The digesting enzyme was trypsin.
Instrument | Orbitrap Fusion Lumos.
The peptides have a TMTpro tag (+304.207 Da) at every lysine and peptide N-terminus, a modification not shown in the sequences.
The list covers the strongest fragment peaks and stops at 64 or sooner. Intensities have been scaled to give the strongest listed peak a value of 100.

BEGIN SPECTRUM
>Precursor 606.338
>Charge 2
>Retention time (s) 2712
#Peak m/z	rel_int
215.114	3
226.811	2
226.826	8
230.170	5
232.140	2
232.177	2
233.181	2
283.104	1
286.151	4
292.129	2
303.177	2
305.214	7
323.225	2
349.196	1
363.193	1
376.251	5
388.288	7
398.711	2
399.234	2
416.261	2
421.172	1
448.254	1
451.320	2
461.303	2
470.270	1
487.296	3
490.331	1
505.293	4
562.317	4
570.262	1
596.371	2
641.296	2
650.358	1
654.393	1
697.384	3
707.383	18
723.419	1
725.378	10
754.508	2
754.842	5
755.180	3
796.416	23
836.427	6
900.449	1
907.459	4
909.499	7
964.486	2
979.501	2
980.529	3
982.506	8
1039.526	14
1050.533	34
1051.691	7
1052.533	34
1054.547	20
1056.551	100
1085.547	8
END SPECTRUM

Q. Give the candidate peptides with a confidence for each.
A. AEGYALAGR, 0.99

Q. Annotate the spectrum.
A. y2-NH3 = 215.114, y2 = 232.140, y3-NH3 = 286.151, internal GYA = 292.129, y3 = 303.177, intact tag = 305.214, b1 = 376.251, y4-NH3 = 399.234, y4 = 416.261, internal EGYA = 421.172, y5-NH3 = 470.270, y5 = 487.296, b2 = 505.293, b3 = 562.317, y6 = 650.358, a4 = 697.384, y7 = 707.383, b4 = 725.378, b5 = 796.416, y8 = 836.427, b6 = 909.499, b7 = 980.529

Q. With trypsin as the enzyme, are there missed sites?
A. None present.